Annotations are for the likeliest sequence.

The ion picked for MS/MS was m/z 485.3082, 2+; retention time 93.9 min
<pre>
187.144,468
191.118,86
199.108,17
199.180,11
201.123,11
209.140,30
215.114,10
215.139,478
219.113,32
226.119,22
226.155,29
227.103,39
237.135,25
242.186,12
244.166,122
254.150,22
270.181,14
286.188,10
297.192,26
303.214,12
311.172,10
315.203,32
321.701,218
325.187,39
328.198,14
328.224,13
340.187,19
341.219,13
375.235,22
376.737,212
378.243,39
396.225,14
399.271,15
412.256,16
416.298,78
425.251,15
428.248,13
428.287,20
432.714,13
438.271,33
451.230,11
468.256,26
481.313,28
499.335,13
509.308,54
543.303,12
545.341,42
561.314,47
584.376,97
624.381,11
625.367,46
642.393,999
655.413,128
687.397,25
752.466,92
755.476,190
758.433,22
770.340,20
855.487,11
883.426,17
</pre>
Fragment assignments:
  187.144 a2
  199.108 int PE-CO
  215.139 b2
  227.103 int PE
  242.186 int LK
  286.188 y2-NH3
  303.214 y2
  321.701 y5^2
  328.224 b3
  340.187 int IPE
  378.243 y6^2
  399.271 y3-NH3
  416.298 y3
  545.341 y4
  624.381 y5-H2O
  625.367 y5-NH3
  642.393 y5
  755.476 y6
Possible sequences:
#1 TLIPELKR, almost certain
PTMs: none
Elemental formula: C44H80N12O12
Calculated monoisotopic mass: 968.6019 Da
Mass error: -0.0 ppm
Intensity explained: 64%
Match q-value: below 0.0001
Protein match: ATP phosphoribosyltransferase (hisG, Q8KB10)
Location: 270-277
Organism: Chlorobaculum tepidum
Neutral mass: 968.602 Da
Order not fixed by the main ion series: T1-L2, K7-R8
Further peaks fit a co-eluting peptide: FAPAGVLAPK/2 at m/z 485.79, with b2 219.113, y2 244.166, y3 315.203, y4 428.287, y6 584.376, y7 655.413, y8 752.466

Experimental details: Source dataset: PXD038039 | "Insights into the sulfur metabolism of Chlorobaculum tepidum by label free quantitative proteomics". The sample was obtained from Chlorobaculum tepidum TLS. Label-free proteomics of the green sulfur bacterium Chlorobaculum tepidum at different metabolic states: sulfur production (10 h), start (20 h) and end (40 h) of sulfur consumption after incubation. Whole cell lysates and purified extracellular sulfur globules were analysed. The sample: material: whole cell lysate; time: 40 hours post incubation. Proteins were cut into peptides with trypsin. Precursor fragmentation: HCD.